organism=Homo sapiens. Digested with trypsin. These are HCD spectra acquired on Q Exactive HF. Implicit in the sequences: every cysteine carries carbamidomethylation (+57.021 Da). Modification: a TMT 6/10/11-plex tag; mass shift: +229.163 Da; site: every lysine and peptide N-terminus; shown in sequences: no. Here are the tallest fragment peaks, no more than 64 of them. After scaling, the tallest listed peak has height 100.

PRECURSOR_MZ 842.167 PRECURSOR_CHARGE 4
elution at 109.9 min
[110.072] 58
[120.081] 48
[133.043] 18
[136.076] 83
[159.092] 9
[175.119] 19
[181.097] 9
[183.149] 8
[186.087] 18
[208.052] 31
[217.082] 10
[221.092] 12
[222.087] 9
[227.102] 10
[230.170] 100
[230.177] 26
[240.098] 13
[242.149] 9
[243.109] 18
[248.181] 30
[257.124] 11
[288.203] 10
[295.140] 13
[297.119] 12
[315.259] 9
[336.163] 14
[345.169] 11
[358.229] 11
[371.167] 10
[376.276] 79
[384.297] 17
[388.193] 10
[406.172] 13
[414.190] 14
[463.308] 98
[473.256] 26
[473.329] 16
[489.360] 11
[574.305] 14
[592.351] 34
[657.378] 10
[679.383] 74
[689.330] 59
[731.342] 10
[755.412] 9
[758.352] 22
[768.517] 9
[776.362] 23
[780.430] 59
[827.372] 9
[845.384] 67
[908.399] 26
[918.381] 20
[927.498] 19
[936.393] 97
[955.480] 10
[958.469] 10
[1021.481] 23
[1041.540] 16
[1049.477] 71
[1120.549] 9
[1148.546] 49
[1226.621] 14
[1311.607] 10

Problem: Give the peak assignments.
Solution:
- intact tag, 230.170
- y2, 463.308
- b6, 936.393
- immonium Y, 136.076
- y1, 376.276
- y4, 679.383
- b7, 1049.477
- y5, 780.430
- b4, 689.330
- b8, 1148.546
- immonium F, 120.081
- y3, 592.351
- b2, 473.256
- a6, 908.399
- a7, 1021.481
- b5, 776.362
- b5-H2O, 758.352
- b6-H2O, 918.381
- y6, 927.498
- immonium C(cam), 133.043
- int GQ, 186.087
- int QN, 243.109
- y7, 1041.540
- y9, 1226.621
- b3, 574.305
- int YGGQ, 406.172
- int YG, 221.092
- int QQ, 257.124
- b1, 358.229
- b9, 1311.607
- int GGQQ, 371.167
- int DT, 217.082
- a8, 1120.549

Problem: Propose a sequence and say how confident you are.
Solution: QDTDSCLVYGGQQMILTGQNFTSESK
Estimated confidence: 99%